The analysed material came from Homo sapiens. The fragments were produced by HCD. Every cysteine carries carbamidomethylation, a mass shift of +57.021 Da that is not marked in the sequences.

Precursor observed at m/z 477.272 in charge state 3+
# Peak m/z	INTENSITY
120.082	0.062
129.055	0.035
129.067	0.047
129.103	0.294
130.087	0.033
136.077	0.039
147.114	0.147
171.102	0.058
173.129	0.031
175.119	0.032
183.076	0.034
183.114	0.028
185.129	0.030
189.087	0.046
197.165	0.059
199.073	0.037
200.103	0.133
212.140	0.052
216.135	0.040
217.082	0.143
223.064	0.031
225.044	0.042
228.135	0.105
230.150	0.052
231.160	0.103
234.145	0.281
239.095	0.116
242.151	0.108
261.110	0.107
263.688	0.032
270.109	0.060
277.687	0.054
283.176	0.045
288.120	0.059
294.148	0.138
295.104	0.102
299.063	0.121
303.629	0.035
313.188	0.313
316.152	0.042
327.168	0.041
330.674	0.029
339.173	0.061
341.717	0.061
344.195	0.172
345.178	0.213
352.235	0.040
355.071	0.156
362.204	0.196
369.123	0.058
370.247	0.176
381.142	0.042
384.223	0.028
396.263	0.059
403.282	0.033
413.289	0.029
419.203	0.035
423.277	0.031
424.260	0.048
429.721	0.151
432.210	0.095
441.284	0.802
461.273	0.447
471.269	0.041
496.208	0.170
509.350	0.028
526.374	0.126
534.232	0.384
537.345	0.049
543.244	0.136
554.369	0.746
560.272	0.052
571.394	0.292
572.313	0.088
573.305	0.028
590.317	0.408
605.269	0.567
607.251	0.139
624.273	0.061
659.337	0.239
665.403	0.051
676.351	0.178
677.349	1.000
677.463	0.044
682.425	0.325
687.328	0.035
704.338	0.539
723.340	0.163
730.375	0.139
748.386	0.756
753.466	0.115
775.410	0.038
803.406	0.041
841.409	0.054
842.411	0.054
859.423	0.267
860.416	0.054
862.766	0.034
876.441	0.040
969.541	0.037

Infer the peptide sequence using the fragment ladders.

In neutral form, the 3+ precursor at m/z 477.272 has a mass of 1428.794 Da.

In the y series, reading runs from the C-terminus and begins at water plus a proton (19.018):
y1 147.114: +128.096 = K
y2 234.145: +87.031 = S
y3 362.204: +128.059 = Q
y4 461.273: +99.069 = V
y5 590.317: +129.044 = E
y6 677.349: +87.032 = S
y7 748.386: +71.037 = A
y8 876.441: +128.055 = Q
From the end of the y ladder to the whole peptide (MH+): 553.36 = unidentified residues

The b series goes from the N-terminus, and its starting value is a proton (1.007):
b ion 370.247: +369.240 = unidentified residues
b ion 441.284: +71.037 = A
b ion 554.369: +113.085 = L/I
b ion 682.425: +128.056 = Q
b ion 753.466: +71.041 = A
b ion 969.541: +216.075 = maybe D + T, or E + S; order not shown

These steps get as far as (369.240 Da)ALQASEVQSK, leaving the gaps open. Leu and Ile weigh the same, so both are written L.

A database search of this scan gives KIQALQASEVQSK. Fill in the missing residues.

369.240 Da is KIQ, whose residues add up to 369.238.
The whole peptide comes to 1428.794 Da, against 1428.794 measured.

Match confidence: high, 99%
Peak identities: y1-H2O = 129.103 | y1-NH3 = 130.087 | y1 = 147.114 | int AL = 185.129 | int SE-CO = 189.087 | int SE-H2O = 199.073 | int QA = 200.103 | b4-H2O++ = 212.140 | y2-H2O = 216.135 | int SE = 217.082 | int VQ = 228.135 | y2 = 234.145 | int IQ = 242.151 | int ASE-H2O = 270.109 | b5++ = 277.687 | int ASE = 288.120 | int IQA = 313.188 | int SEV = 316.152 | y6++ = 339.173 | b6++ = 341.717 | y3-H2O = 344.195 | y3-NH3 = 345.178 | b3-H2O = 352.235 | y3 = 362.204 | b3 = 370.247 | int ALQA = 384.223 | a4 = 413.289 | b4-H2O = 423.277 | b4-NH3 = 424.260 | y8-H2O++ = 429.721 | b4 = 441.284 | y4 = 461.273 | precursor-H2O+++ = 471.269 | a5 = 526.374 | b5-NH3 = 537.345 | b5 = 554.369 | y5 = 590.317 | y6-H2O = 659.337 | b6-NH3 = 665.403 | y6 = 677.349 | b6 = 682.425 | y7-H2O = 730.375 | y7 = 748.386 | b7 = 753.466 | y8-NH3 = 859.423 | y8 = 876.441 | b9 = 969.541